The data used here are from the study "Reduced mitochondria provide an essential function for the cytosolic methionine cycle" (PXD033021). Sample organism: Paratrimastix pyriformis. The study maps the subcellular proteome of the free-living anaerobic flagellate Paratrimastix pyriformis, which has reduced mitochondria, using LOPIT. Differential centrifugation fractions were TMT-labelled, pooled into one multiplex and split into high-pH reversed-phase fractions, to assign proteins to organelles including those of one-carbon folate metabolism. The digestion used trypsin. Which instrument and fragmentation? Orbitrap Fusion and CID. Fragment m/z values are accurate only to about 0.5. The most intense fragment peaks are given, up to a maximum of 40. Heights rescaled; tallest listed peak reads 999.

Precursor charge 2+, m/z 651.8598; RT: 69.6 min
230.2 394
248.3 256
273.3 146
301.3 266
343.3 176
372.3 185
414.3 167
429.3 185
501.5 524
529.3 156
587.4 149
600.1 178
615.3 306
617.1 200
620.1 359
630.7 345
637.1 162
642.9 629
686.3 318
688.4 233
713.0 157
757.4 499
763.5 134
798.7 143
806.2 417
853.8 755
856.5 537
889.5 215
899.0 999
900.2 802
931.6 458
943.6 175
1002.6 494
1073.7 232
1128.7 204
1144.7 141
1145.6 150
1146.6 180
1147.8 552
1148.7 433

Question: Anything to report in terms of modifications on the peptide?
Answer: Yes, it is modified: a TMT 6/10/11-plex tag on the N-terminus.

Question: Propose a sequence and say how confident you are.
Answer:
* [TMT6plex]-AAGWAAVSGQR - secure

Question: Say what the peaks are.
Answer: 273.3 is a1; 301.3 is b1; 343.3 is y3-NH3; 372.3 is b2; 429.3 is b3; 529.3 is y5-NH3; 587.4 is a4; 615.3 is b4; 617.1 is y6; 642.9 is precursor-H2O(2+); 686.3 is b5; 688.4 is y7; 757.4 is b6; 856.5 is b7; 931.6 is y9; 943.6 is b8; 1002.6 is y10; 1128.7 is b10

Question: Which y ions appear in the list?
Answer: y6, y7, y9 and y10.

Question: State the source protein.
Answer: La-related protein 1 (PAPYR_2051, A0ABQ8UXJ6), residues 877 to 887.